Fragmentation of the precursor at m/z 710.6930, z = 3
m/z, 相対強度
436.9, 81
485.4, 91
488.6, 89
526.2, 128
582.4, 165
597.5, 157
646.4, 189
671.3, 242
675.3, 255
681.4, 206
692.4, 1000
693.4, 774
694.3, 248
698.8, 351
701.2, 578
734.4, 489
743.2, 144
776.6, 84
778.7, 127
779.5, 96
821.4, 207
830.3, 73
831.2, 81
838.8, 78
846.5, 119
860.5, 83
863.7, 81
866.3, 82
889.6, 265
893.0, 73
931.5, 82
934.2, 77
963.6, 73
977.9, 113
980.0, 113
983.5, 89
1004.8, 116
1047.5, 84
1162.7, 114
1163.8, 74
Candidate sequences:
  [Acetyl]-FYSGRPIIADFSPVTDFR (unlikely)
Neutral mass: 2129.057 Da
Interpreted peaks: y6 at 734.4, b12++ at 698.8, y16++ at 889.6, y7 at 821.4, b11-H2O++ at 646.4, b10 at 1162.7, b9 at 1047.5, b10 13C at 1163.8

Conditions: Origin (species): Arabidopsis thaliana. enzyme=trypsin. Which instrument? LTQ Orbitrap Velos. Expect fragment mass errors of up to 0.5 m/z.